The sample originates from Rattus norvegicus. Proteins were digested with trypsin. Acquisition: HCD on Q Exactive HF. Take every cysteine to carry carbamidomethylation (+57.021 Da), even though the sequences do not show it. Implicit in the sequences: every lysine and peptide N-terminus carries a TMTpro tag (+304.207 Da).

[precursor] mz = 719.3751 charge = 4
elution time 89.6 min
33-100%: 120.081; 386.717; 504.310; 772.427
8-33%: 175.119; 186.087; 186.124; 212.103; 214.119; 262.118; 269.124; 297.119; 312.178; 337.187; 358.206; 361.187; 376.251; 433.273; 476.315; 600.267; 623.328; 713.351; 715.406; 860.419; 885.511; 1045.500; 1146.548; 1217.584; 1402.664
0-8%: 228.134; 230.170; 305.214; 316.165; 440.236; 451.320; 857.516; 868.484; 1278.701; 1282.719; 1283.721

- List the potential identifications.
  AGAPNGLFNVVQGGAATGQFLCQHR - 99%

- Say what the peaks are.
  120.081  immonium F
175.119  y1
186.087  int(QG)
186.124  int(NV-28)
212.103  int(PN)
214.119  int(NV)
228.134  int(VQ)
262.118  int(FN)
269.124  int(PNG)
305.214  whole tag
312.178  y2
361.187  int(FNV)
376.251  b1
433.273  b2
440.236  y3
476.315  a3
504.310  b3
600.267  y4
713.351  y5
715.406  b5
772.427  b6
857.516  a7
860.419  y6
868.484  b7-17
885.511  b7
1045.500  y8
1146.548  y9
1217.584  y10
1402.664  y13

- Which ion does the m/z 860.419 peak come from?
  Ion y6 is the peak at m/z 860.419: the last 6 residues (FLCQHR), charge 1+.

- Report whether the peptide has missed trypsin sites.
  No, none.

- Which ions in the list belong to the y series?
  y1, y2, y3, y4, y5, y6, y8, y9, y10 and y13.